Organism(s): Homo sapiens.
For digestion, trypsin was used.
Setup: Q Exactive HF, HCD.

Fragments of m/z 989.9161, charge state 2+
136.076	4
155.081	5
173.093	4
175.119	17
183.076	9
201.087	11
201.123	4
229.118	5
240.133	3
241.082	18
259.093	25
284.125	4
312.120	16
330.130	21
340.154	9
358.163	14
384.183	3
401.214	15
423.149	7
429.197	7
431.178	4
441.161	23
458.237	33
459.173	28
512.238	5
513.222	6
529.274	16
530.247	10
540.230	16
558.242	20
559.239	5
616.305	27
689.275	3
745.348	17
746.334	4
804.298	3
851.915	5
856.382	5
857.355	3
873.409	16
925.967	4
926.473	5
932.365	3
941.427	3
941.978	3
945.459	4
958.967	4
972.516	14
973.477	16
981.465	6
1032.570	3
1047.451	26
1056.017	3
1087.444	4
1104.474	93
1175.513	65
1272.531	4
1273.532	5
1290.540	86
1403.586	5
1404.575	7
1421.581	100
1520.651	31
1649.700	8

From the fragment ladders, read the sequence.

Neutral mass 1977.818 Da (precursor m/z 989.9161, 2+).

y ions in order from the C-terminus, measured from water plus a proton (19.018):
y1 175.119: +156.101 = R
y3 401.214: +226.095 = a gap (could be E + P, in either order)
y4 458.237: +57.023 = G
y5 529.274: +71.037 = A
y6 616.305: +87.031 = S
y7 745.348: +129.043 = E
y8 873.409: +128.061 = Q
y 1047.451: +174.042 = unidentified residues
y 1104.474: +57.023 = G
y 1175.513: +71.039 = A
y 1290.540: +115.027 = D
y 1421.581: +131.041 = M
y 1520.651: +99.070 = V
y 1649.700: +129.049 = E
Gap between the last y ion and the whole peptide (MH+): 329.12 = unidentified residues

b-ion series, N-terminus onward, starting at 1.007 (a proton):
b2 201.087: +200.080 = a gap (could be A + E, in either order)
b3 330.130: +129.043 = E
b4 459.173: +129.043 = E
b5 558.242: +99.069 = V
b 932.365: +374.123 = unidentified residues

Reading, N- to C-terminus: {200.080}EEVMDAG{174.042}QESAG{226.095}R (unresolved stretches are given as masses).

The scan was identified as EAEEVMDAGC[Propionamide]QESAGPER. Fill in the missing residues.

200.080 Da is EA, whose residues add up to 200.080.
174.042 Da is C[Propionamide], whose residues add up to 174.046.
226.095 Da is PE, whose residues add up to 226.095.
Total: 1977.804 Da calculated, 1977.818 Da from the precursor.

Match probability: 0.90
Interpreted peaks: 155.08 (GP internal); 173.09 (a2); 175.12 (y1); 183.08 (b2-H2O); 201.09 (b2); 201.12 (EV-CO internal); 229.12 (EV internal); 241.08 (EE-H2O internal); 259.09 (EE internal); 284.13 (GPE internal); 312.12 (b3-H2O); 330.13 (b3); 340.15 (EEV-H2O internal); 358.16 (EEV internal); 401.21 (y3); 429.20 (AEEV internal); 431.18 (a4); 441.16 (b4-H2O); 458.24 (y4); 459.17 (b4); 529.27 (y5); 530.25 (a5); 540.23 (b5-H2O); 558.24 (b5); 616.31 (y6); 745.35 (y7); 856.38 (y8-NH3); 873.41 (y8); 932.37 (b9); 1047.45 (y9); 1087.44 (y10-NH3); 1104.47 (y10); 1175.51 (y11); 1272.53 (y12-H2O); 1273.53 (y12-H2O M+1); 1290.54 (y12); 1421.58 (y13); 1520.65 (y14); 1649.70 (y15)